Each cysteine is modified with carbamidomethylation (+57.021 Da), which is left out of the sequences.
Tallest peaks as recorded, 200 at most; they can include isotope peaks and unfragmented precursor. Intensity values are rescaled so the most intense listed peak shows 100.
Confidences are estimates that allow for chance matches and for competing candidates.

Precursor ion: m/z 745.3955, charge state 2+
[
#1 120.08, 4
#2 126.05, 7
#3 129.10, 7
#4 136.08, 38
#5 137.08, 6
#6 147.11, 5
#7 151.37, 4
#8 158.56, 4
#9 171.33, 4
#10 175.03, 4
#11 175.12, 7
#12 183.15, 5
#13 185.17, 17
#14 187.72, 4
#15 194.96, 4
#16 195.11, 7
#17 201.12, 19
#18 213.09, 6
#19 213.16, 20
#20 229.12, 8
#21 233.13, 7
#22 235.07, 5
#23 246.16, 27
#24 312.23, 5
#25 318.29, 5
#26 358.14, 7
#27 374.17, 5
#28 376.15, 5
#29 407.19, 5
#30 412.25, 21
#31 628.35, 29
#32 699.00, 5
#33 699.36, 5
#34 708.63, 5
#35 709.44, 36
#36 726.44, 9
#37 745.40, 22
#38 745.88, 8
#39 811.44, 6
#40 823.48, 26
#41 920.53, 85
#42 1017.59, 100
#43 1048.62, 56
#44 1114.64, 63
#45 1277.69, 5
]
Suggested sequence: DPYPPPPPPPFLR
Conf.: confident, 99%
Mods: none
Formula: C74H104N16O17
Precursor mass error: -0.1 ppm
Share of listed intensity explained: 56%
Precursor neutral mass: 1488.776 Da
Residues whose order the peaks leave open: D1-P2, P8-L12
Annotation:
y(1)	175.12
y(6)	726.44
y(7)	823.48
y(7) 2+	412.25
y(8)	920.53
y(9)	1017.59
y(10)	1114.64
y(11)	1277.69
b(2)	213.09
b(3)	376.15
b(3)-H2O	358.14
parent 2+	745.40
internal PP	195.11
imm F	120.08
imm Y	136.08
imm Y 13C	137.08

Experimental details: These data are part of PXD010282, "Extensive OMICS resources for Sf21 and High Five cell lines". Species in the dataset: Spodoptera frugiperda and Trichoplusia ni. The sample: strain: High Five; material: cells; extract: tryptic peptides, high pH reversed-phase prefractionated; method: MaxQuant Andromeda peak list, HCD FTMS. Proteolytic enzyme: trypsin. Multiply charged fragments may be listed at their singly charged m/z, since the data were charge-deconvoluted.